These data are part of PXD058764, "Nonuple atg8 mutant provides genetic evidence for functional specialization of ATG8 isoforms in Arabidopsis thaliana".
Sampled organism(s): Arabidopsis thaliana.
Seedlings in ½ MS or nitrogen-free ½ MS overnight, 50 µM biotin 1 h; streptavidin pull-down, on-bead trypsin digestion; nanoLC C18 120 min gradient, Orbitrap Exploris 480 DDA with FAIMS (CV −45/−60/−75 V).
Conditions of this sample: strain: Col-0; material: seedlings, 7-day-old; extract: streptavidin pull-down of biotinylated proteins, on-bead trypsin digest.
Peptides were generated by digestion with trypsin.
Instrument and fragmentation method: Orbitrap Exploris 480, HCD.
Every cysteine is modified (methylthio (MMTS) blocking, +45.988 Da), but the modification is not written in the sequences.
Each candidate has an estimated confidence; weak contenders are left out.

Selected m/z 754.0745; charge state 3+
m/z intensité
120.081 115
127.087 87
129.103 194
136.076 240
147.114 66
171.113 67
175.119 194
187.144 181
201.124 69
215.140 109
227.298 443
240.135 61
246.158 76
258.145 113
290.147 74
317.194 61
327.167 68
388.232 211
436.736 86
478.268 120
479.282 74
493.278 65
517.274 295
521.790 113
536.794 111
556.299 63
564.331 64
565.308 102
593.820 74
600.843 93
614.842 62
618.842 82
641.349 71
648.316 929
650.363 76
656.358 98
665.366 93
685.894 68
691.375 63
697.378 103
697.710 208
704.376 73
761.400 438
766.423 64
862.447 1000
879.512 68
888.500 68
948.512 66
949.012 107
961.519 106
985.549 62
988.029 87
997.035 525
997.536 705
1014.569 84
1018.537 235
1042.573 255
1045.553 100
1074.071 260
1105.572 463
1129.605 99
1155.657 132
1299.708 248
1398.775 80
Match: IGPPSARLSYLSGVTIMEAAAR [secure]
Mods: none; Chemical formula: C99H166N28O30S; Calculated mass: 2259.2045 Da; Precursor mass error: -1.3 ppm; Intensity explained: 75%; Cleavages seen: 17 of 21
Explained peaks:
y1 +R 175.119
y2 +A 246.158
y3 +A 317.194
y4 +A 388.232
y5 +E 517.274
y6 +M 648.316
y7 +I 761.400
y8 +T 862.447
y9 +V 961.519
y10 +G 1018.537
y11 +S 1105.572
y18++ 948.512
y19++ +P 997.035
y20++ +P 1045.553
y20+++ 697.378
y21++ +G 1074.071
b2 +IG 171.113
b9 879.512
b10 +Y 1042.573
b10++ 521.790
b11 +L 1155.657
b13 +SG 1299.708
b13++ 650.363
b14 +V 1398.775
y19-H2O++ 988.029
b13-H2O++ 641.349
b14-NH3++ 691.375
internal-TI-CO 187.144
internal-LS 201.124
internal-TI 215.140
internal-LSG-H2O 240.135
internal-LSG 258.145
immonium Y 136.076
y20+++ isotope 697.710
y18++ isotope 949.012
y19++ isotope 997.536